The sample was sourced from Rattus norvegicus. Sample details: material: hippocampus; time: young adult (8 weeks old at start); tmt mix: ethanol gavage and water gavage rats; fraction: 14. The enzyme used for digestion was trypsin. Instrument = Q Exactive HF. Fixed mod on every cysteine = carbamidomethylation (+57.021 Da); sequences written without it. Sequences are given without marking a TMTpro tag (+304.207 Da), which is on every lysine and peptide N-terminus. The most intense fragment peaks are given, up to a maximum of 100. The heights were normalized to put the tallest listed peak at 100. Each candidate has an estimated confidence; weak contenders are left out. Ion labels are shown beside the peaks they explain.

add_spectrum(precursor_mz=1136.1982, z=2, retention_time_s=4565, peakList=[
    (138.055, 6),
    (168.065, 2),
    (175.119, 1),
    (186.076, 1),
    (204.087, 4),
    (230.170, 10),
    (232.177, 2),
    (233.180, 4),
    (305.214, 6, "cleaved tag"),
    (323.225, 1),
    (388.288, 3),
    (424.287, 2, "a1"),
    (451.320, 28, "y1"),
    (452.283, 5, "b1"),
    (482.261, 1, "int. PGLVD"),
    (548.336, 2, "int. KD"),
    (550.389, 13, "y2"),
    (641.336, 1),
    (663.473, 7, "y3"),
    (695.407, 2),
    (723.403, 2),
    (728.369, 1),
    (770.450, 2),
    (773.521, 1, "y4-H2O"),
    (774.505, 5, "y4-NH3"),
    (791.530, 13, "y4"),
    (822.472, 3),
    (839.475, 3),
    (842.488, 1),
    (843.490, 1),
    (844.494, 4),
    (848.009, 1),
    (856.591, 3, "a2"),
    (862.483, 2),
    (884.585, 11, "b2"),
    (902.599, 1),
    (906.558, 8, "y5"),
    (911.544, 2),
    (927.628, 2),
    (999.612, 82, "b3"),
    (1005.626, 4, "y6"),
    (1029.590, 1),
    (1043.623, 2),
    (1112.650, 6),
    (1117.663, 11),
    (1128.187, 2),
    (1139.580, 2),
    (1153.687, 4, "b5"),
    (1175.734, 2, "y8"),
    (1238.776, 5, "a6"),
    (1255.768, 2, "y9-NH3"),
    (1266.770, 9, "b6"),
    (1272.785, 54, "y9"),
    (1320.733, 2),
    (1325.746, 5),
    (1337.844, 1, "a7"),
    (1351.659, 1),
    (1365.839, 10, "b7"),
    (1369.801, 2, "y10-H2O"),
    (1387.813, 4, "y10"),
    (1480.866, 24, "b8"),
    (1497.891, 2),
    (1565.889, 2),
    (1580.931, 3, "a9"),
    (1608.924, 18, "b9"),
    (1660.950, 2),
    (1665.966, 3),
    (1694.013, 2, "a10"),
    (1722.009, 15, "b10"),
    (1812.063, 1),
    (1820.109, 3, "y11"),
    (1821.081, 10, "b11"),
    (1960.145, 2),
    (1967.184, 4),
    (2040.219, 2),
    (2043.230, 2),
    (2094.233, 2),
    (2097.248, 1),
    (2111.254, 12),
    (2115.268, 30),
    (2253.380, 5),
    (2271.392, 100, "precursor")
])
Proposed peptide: FKDPGLVDQLVK - high
Molecular formula: C87[13C]21H178N18[15N]6O27; Error: -0.1 ppm; Matched intensity: 73%; Bonds covered: 11 of 11; From protein: Serine--tRNA ligase, cytoplasmic (Sars1, Q6P799); Organism: Rattus norvegicus; Observed mass: 2270.382 Da; Residues whose order the peaks leave open: none